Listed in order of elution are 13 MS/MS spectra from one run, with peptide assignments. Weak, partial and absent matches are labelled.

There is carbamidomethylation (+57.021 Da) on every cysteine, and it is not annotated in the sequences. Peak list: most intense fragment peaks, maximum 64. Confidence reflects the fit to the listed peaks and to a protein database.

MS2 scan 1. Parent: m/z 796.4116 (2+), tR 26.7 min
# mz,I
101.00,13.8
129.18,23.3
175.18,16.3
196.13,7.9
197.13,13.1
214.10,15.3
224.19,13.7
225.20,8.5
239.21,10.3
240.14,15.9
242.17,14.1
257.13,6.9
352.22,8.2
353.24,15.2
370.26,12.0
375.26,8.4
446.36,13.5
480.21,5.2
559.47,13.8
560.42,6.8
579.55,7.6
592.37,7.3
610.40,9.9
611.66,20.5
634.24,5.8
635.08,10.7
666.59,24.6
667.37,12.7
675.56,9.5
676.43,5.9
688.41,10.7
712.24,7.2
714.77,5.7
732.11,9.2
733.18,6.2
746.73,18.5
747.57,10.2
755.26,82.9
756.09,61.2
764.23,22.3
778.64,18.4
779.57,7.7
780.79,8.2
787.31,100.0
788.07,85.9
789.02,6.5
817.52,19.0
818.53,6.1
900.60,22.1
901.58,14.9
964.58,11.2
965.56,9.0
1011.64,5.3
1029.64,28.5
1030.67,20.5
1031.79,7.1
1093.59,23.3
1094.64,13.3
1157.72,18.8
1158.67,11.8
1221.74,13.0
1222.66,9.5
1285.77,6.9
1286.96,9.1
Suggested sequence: QLQKEM(+15.99)EELATVR as its M+1 isotope (0.99)
Modified residues: oxidation on M6
Order not fixed by the main ion series: T11-V12
Labelled peaks:
- y1, 175.18
- y3, 375.26
- y4, 446.36
- y5, 559.47
- y6, 688.41
- y7, 817.52
- y8, 964.58
- y9, 1093.59
- y10, 1221.74
- y10++, 611.66
- y11++, 675.56
- y12++, 732.11
- b2, 242.17
- b3, 370.26
- y2-NH3, 257.13
- y11-H2O++, 666.59
- b2-H2O, 224.19
- b3-H2O, 352.22
- b3-NH3, 353.24
- b4-H2O, 480.21
- b5-NH3, 610.40
- a1, 101.00
- a2, 214.10
- precursor-H2O++, 787.31
- y5 M+1, 560.42
- y7 M+1, 818.53
- y9 M+1, 1094.64
- y10 M+1, 1222.66

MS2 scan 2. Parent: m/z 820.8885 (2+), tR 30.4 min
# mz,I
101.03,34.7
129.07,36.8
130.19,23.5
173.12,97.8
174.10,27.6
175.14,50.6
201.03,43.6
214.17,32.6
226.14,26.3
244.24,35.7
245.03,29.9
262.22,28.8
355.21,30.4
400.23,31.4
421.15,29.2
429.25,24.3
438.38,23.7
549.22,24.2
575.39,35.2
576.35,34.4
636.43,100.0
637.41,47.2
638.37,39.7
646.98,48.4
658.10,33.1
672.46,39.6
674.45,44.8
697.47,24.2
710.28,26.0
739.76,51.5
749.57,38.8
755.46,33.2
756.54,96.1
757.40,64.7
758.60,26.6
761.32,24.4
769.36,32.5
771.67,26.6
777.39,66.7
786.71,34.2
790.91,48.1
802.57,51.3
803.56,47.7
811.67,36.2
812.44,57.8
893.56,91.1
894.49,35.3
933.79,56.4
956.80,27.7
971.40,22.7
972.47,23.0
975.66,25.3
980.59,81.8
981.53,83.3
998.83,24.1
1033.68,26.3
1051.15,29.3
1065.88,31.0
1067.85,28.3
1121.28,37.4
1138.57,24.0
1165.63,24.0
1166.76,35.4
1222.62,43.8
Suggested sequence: SGVSSGNASGSLPNYSR as its M+1 isotope (0.99)
Modified residues: none
Order not fixed by the main ion series: S1-V3, N7-A8, G10-S11, P13-Y15
Labelled peaks:
- y1, 175.14
- y2, 262.22
- y5, 636.43
- y6, 749.57
- y8, 893.56
- y9, 980.59
- y11, 1165.63
- y12, 1222.62
- b3, 244.24
- y8-H2O++, 438.38
- y10-H2O, 1033.68
- b3-H2O, 226.14
- b5-H2O, 400.23
- precursor-H2O++, 811.67
- y5 M+1, 637.41
- y8 M+1, 894.49

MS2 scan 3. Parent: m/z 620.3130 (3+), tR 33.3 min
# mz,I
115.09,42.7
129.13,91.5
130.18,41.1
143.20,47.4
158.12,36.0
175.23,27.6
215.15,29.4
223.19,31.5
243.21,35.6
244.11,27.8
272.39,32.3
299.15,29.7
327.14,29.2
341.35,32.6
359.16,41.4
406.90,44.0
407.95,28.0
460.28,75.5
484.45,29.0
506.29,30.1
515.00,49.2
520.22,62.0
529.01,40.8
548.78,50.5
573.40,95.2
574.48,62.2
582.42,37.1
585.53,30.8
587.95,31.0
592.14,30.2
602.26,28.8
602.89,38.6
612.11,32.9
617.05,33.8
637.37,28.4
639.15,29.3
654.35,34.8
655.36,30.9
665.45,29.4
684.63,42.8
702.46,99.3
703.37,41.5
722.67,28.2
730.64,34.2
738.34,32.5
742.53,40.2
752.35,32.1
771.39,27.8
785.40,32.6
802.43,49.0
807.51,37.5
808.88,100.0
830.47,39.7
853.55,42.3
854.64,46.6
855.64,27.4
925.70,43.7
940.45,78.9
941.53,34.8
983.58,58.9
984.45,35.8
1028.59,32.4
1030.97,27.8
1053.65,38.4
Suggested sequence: AAESKDISPEQELTSPR as its M+1 isotope (0.99)
Modified residues: none
Order not fixed by the main ion series: E3-D6, I7-S8, P9-E10, T14-P16
Labelled peaks:
- y1, 175.23
- y4, 460.28
- y5, 573.40
- y6, 702.46
- y7, 830.47
- y9++, 529.01
- b2, 143.20
- b6, 602.26
- b8, 802.43
- b10, 1028.59
- b10++, 515.00
- a2, 115.09
- b4 or y3, 359.16
- y6 M+1, 703.37

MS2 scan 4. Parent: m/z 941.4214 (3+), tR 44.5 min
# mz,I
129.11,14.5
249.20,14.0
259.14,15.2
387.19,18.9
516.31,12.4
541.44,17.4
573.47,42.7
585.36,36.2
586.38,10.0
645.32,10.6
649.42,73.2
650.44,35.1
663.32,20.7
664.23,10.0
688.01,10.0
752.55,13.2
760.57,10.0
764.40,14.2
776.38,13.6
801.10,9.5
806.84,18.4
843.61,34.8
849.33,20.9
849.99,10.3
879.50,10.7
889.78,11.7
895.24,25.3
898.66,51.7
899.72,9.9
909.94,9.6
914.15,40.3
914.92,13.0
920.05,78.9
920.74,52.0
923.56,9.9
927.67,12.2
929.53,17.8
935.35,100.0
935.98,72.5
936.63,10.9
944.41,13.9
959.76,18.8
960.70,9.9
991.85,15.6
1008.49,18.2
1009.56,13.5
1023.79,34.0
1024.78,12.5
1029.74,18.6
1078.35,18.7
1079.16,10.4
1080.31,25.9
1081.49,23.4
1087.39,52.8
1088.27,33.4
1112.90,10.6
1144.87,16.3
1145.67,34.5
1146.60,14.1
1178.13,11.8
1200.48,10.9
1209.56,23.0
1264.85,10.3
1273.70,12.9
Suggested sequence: EFQEEIKEGVEETKHEDDPEM(+15.99)TR as its M+1 isotope (0.99)
Modified residues: oxidation on M21
Order not fixed by the main ion series: E1-Q3, G9-E11, T13-K14, P19-R23
Labelled peaks:
- y5, 649.42
- y6, 764.40
- y7, 879.50
- y8, 1008.49
- y9, 1145.67
- y9++, 573.47
- y11++, 688.01
- y12++, 752.55
- y15++, 895.24
- y16++, 959.76
- y17++, 1023.79
- y18++, 1080.31
- y19++, 1144.87
- y20+++, 806.84
- b5, 663.32
- b6, 776.38
- b17++, 1029.74
- b18++, 1087.39
- b3-H2O, 387.19
- b4-H2O, 516.31
- b5-H2O, 645.32
- a2, 249.20
- b2-H2O or y2-NH3, 259.14
- y10 or b21++, 1273.70
- precursor-H2O+++, 935.35
- y5 M+1, 650.44
- b5 M+1, 664.23
- y8 M+1, 1009.56
- y9 M+1, 1146.60

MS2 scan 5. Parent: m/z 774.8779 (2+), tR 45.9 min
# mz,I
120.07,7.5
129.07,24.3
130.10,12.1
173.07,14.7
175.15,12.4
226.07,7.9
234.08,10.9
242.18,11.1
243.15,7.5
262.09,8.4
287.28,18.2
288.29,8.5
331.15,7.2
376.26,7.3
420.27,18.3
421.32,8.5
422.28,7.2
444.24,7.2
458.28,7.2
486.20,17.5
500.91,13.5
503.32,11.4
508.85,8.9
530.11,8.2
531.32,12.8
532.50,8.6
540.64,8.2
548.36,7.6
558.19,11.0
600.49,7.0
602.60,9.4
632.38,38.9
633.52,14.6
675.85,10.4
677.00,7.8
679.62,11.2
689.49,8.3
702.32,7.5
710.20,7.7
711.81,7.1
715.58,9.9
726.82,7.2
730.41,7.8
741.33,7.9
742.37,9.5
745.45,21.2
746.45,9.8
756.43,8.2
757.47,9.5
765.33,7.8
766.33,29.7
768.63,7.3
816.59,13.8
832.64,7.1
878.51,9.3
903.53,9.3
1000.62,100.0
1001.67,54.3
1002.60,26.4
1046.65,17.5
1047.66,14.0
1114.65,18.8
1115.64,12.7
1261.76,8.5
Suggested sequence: TANFNPSALPDGSTR as its M+1 isotope (0.99)
Modified residues: none
Order not fixed by the main ion series: T1-A2, P10-D11, G12-T14
Labelled peaks:
- y1, 175.15
- y4, 420.27
- y6, 632.38
- y7, 745.45
- y8, 816.59
- y9, 903.53
- y10, 1000.62
- y10++, 500.91
- y11, 1114.65
- y12, 1261.76
- b2, 173.07
- b3, 287.28
- b5, 548.36
- b5-NH3, 531.32
- precursor-H2O++, 765.33
- imm. F, 120.07
- y6 M+1, 633.52
- y7 M+1, 746.45
- y10 M+1, 1001.67
- y11 M+1, 1115.64

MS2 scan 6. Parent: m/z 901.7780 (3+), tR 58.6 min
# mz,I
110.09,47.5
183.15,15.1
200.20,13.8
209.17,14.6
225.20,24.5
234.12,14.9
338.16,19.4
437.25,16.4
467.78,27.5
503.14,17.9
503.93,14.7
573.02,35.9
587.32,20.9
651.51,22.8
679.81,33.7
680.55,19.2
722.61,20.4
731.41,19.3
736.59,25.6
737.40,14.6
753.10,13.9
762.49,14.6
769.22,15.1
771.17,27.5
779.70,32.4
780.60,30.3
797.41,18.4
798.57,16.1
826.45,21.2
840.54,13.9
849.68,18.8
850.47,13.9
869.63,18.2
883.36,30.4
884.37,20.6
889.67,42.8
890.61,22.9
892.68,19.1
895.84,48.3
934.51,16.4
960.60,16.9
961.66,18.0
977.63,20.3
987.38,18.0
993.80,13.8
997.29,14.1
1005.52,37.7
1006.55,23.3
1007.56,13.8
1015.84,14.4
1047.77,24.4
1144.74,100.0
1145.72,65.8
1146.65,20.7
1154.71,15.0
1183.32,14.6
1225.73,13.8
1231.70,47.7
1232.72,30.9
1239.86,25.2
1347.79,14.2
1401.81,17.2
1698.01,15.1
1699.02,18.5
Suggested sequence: HSLADSADHAPAQGLSPSASALSGDLAR as its M+1 isotope (0.99)
Modified residues: none
Order not fixed by the main ion series: H1-S2, A4-D8, P11-A12, S20-A21, L22-R28
Labelled peaks:
- y7, 731.41
- y9, 889.67
- y10, 960.60
- y11, 1047.77
- y12, 1144.74
- y12++, 573.02
- y13, 1231.70
- y15, 1401.81
- y18, 1698.01
- y18++, 849.68
- y25++, 1183.32
- y26++, 1239.86
- b2, 225.20
- b3, 338.16
- b8, 797.41
- b9, 934.51
- b9++, 467.78
- b10, 1005.52
- b12++, 587.32
- b13++, 651.51
- b14++, 679.81
- b15++, 736.59
- b16++, 779.70
- y18-H2O++, 840.54
- b16-H2O++, 771.17
- b21-H2O++ or a10, 977.63
- precursor-H2O+++, 895.84
- imm. H, 110.09
- y9 M+1, 890.61
- b10 M+1, 1006.55
- y12 M+1, 1145.72
- y13 M+1, 1232.72
- y18 M+1, 1699.02

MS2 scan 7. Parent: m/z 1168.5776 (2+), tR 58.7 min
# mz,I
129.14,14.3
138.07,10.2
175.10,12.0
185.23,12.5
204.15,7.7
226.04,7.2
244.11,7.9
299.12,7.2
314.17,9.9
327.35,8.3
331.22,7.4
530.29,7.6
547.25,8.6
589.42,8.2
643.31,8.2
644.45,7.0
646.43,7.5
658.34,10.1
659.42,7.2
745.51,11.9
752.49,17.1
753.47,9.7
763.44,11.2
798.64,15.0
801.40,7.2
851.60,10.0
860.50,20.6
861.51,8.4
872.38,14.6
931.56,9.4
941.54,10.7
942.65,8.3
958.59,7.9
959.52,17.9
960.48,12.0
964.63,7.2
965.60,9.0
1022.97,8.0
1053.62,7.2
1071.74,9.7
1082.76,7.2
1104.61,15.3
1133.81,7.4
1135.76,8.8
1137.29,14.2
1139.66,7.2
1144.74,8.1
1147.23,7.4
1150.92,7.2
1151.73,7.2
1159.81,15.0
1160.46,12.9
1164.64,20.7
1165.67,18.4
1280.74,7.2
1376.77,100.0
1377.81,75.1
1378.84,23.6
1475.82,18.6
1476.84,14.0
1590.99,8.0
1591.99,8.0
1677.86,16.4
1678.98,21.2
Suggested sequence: LAETDKSDVPDAELVYNQATR as its M+1 isotope (0.99)
Modified residues: none
Order not fixed by the main ion series: L1-A2, T4-D5, P10-D11, A12-E13, N17-T20
Labelled peaks:
- y1, 175.10
- y5, 589.42
- y6, 752.49
- y7, 851.60
- y8, 964.63
- y10, 1164.64
- y12, 1376.77
- y13, 1475.82
- y14, 1590.99
- y15, 1677.86
- b2, 185.23
- b3, 314.17
- b5, 530.29
- b6, 658.34
- b7, 745.51
- b8, 860.50
- b9, 959.52
- b9-H2O, 941.54
- a9, 931.56
- y6 M+1, 753.47
- b8 M+1, 861.51
- b9 M+1, 960.48
- y10 M+1, 1165.67
- y12 M+1, 1377.81
- y13 M+1, 1476.84
- y14 M+1, 1591.99
- y15 M+1, 1678.98

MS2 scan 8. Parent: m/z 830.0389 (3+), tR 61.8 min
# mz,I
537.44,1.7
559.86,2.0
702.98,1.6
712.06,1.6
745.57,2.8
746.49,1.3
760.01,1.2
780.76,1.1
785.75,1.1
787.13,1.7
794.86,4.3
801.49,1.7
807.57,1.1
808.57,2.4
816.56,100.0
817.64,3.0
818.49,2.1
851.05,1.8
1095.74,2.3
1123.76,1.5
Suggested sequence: AVGFAENVPNPESTN(+0.98)SDSHPDFR (0.25); alternatively AVGFAENVPN(+0.98)PESTNSDSHPDFR (0.10); alternatively AVGFAEN(+0.98)VPNPESTNSDSHPDFR (0.05)
Localization is not certain.
Labelled peaks (top candidate):
- y13++, 745.57
- b16++, 808.57

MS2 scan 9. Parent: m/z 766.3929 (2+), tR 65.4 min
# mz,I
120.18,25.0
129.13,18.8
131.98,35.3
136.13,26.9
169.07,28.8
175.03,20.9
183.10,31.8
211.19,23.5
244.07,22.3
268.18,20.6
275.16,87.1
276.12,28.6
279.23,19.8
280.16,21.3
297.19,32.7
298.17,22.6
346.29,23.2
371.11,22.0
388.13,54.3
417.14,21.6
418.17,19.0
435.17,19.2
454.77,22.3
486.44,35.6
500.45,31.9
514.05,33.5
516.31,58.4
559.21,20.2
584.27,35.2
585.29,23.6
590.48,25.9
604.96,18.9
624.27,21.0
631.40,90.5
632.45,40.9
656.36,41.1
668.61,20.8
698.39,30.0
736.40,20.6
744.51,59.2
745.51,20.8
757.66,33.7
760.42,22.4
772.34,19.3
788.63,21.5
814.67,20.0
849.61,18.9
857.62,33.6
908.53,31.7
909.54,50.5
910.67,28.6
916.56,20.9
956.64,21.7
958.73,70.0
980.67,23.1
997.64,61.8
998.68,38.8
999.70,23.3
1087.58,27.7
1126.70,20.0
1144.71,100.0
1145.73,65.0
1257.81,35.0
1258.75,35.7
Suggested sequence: NCLGETLLN(+0.98)GLQAK (0.99)
Modified residues: deamidation on N9
Order not fixed by the main ion series: N1-C2, G10-L11, Q12-K14
Labelled peaks:
- y3, 346.29
- y5, 516.31
- y6, 631.40
- y7, 744.51
- y8, 857.62
- y9, 958.73
- y10, 1087.58
- y11, 1144.71
- y12, 1257.81
- b2, 275.16
- b3, 388.13
- y1-H2O, 129.13
- y11-H2O, 1126.70
- b3-NH3, 371.11
- a7, 760.42
- precursor-H2O++, 757.66
- y6 M+1, 632.45
- y7 M+1, 745.51
- y11 M+1, 1145.73

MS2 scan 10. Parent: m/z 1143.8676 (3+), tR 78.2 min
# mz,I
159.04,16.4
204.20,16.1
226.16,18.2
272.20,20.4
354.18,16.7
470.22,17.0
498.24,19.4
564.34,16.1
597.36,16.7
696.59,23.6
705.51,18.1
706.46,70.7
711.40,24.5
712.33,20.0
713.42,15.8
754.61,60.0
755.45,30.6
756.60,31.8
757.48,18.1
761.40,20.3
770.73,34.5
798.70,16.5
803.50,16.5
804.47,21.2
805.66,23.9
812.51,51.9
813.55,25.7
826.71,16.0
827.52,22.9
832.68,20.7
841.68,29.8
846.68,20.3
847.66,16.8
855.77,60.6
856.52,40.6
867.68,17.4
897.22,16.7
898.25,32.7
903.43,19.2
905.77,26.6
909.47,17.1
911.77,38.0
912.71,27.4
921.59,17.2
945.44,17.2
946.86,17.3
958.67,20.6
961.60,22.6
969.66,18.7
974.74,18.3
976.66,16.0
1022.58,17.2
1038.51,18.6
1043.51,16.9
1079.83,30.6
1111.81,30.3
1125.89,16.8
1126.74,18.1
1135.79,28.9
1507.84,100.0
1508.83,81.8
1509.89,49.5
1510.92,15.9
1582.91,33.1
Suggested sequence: VTCHPEKGDVDDWIGLVPQQNEVTFACEGK as its M+1 isotope (0.85)
Modified residues: only the fixed ones
Order not fixed by the main ion series: V1-H4, P5-G8, D9-D12, I14-G15, L16-V17, P18-V23, A26-E28, G29-K30
Labelled peaks:
- y2, 204.20
- y5, 564.34
- y6, 711.40
- y7, 812.51
- y13, 1507.84
- y13++, 754.61
- y18++, 1038.51
- b4, 498.24
- b8, 909.47
- b13++, 770.73
- b15++, 855.77
- b17++, 961.60
- y9-H2O, 1022.58
- b15-H2O++, 846.68
- y8 or b16++, 911.77
- imm. W, 159.04
- y7 M+1, 813.55
- y13 M+1, 1508.83

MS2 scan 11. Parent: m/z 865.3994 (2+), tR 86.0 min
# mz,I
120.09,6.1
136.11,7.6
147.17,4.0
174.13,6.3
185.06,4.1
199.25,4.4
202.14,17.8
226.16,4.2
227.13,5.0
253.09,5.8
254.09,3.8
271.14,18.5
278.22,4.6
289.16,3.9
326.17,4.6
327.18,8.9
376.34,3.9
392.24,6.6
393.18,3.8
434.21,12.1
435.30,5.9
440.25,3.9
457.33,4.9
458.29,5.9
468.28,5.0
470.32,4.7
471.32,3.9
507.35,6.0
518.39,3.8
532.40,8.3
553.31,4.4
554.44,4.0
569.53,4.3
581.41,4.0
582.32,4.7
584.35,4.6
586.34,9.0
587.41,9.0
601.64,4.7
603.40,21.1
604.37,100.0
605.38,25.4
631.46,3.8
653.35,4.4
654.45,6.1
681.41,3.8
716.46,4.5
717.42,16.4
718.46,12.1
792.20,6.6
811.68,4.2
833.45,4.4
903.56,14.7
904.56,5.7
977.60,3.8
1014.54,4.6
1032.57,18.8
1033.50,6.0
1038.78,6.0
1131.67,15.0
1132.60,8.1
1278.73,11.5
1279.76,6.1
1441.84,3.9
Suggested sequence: NSSYFVEWIPN(+0.98)NMK (0.55); alternatively NSSYFVEWIPNN(+0.98)MK (0.45)
Localization is not certain.
Labelled peaks (top candidate):
- y1, 147.17
- y2, 278.22
- y3, 392.24
- y4, 507.35
- y5, 604.37
- y6, 717.42
- y7, 903.56
- y8, 1032.57
- y9, 1131.67
- y10, 1278.73
- y11, 1441.84
- b2, 202.14
- b3, 289.16
- y5-H2O, 586.34
- y5-NH3, 587.41
- y8-H2O, 1014.54
- b2-NH3, 185.06
- b3-H2O, 271.14
- b4-H2O, 434.21
- b5-H2O, 581.41
- b5-NH3, 582.32
- b6-NH3, 681.41
- a2, 174.13
- imm. F, 120.09
- imm. Y, 136.11
- y5 M+1, 605.38
- y7 M+1, 904.56
- y8 M+1, 1033.50
- y9 M+1, 1132.60
- y10 M+1, 1279.76

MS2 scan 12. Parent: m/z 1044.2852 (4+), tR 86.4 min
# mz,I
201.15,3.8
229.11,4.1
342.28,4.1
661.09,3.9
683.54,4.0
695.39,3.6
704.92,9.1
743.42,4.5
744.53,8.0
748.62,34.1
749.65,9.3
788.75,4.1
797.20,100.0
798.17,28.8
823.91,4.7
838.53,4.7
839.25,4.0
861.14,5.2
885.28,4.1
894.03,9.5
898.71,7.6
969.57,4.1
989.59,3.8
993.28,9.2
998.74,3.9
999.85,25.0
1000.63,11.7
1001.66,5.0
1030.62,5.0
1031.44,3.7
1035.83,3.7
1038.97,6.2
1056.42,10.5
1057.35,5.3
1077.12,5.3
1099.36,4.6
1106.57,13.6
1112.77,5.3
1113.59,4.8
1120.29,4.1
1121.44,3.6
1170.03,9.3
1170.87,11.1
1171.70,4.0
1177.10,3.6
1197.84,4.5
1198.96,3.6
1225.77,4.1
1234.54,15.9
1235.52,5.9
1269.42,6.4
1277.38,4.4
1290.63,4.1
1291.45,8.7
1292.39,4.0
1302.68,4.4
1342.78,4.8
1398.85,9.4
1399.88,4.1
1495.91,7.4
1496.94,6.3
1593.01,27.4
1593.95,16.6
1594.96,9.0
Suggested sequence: DLIKDQYESIHPVM(+15.99)TPNILDQIPPPSTLSAVGPNHYR as its M+2 isotope (0.85)
Modified residues: oxidation on M14
Order not fixed by the main ion series: D1-L2, K4-H11, P12-T15, P16-N17, P25-V31, G32-R37
Labelled peaks:
- y6, 743.42
- y13, 1398.85
- y14, 1495.91
- y14++, 748.62
- y15, 1593.01
- y15++, 797.20
- b2, 229.11
- b3, 342.28
- b11, 1342.78
- b15++, 894.03
- b17++, 999.85
- b18++, 1056.42
- b19++, 1112.77
- b20++, 1170.03
- b21++, 1234.54
- b6-H2O, 695.39
- a2, 201.15
- y13 M+1, 1399.88
- y14 M+1, 1496.94
- y15 M+1, 1593.95

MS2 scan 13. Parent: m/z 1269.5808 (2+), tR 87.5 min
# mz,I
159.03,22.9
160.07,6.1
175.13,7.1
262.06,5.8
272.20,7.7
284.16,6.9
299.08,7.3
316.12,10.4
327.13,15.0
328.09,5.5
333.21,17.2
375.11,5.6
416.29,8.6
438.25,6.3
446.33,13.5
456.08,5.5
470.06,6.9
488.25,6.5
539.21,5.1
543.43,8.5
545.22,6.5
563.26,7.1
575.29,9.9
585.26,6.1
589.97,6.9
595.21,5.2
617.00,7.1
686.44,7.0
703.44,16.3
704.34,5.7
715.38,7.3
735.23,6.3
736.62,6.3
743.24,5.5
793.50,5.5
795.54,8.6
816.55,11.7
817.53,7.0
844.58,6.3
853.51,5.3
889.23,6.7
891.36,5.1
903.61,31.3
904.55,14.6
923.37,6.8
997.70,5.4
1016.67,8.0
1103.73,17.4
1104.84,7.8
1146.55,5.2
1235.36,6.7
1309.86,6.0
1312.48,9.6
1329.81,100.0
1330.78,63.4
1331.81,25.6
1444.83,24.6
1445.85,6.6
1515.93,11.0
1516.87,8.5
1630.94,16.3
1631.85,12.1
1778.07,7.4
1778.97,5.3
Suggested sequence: GTWEGDNFDADPESLSLQEIASR as its M+1 isotope (0.98)
Modified residues: none
Order not fixed by the main ion series: G1-N7, A21-S22
Labelled peaks:
- y1, 175.13
- y3, 333.21
- y4, 446.33
- y5, 575.29
- y6, 703.44
- y7, 816.55
- y8, 903.61
- y9, 1016.67
- y10, 1103.73
- y11++, 617.00
- y12, 1329.81
- y13, 1444.83
- y14, 1515.93
- y15, 1630.94
- y16, 1778.07
- y6-NH3, 686.44
- b3-H2O, 327.13
- b7-NH3, 743.24
- y6 M+1, 704.34
- y7 M+1, 817.53
- y8 M+1, 904.55
- y10 M+1, 1104.84
- y12 M+1, 1330.78
- y13 M+1, 1445.85
- y14 M+1, 1516.87
- y15 M+1, 1631.85
- y16 M+1, 1778.97

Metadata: The sample was sourced from Toxoplasma gondii. Digestion of the proteins employed trypsin. Instrument = Orbitrap Eclipse. Fragment masses are of low resolution, good to about 0.5 m/z.